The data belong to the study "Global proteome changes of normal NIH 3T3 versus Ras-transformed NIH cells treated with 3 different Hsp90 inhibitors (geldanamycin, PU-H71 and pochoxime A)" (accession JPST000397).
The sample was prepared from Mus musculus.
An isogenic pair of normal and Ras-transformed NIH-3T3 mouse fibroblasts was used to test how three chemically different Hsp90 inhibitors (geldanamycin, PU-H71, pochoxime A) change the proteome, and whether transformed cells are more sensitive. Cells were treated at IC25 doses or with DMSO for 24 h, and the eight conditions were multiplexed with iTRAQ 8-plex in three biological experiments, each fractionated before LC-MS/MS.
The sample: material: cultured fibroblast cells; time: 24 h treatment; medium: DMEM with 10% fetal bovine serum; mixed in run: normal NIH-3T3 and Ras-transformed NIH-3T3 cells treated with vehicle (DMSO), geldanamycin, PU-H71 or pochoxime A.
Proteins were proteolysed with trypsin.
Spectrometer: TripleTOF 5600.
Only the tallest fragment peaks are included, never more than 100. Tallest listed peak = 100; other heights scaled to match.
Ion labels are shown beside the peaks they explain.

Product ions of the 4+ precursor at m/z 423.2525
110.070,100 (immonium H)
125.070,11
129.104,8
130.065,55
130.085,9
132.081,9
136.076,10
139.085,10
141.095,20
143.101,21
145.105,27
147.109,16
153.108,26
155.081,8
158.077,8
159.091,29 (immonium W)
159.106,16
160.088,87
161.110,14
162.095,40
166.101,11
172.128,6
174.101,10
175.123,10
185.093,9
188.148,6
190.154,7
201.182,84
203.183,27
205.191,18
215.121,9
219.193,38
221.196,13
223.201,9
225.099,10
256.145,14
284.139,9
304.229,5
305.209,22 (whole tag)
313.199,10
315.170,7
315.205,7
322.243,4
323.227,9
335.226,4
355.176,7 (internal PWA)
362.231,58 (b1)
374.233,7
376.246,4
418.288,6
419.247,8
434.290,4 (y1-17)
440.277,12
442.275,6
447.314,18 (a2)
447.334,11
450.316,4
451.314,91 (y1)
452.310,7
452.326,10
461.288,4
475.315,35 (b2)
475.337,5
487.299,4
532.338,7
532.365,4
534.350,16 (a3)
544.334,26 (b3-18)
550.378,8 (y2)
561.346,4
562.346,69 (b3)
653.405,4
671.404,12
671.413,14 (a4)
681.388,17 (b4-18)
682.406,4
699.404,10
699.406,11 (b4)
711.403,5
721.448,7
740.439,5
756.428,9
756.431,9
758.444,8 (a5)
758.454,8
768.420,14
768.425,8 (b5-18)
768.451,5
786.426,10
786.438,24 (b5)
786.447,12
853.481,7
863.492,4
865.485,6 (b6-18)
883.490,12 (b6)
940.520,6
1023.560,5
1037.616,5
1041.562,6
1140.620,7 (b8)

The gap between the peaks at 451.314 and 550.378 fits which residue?
The gap amounts to 99.064; the matching residue is valine (V) at residue mass 99.068.

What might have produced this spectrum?
(+304.21)-GLSHSPWAVK(+304.21), probability 0.99

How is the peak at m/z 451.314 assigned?
Peak at m/z 451.314, assigned y1: the last residue (K), charge 1+.

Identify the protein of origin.
Lymphokine-activated killer T-cell-originated protein kinase (Pbk, Q9JJ78), residues 54 to 63.

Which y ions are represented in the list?
y1 and y2.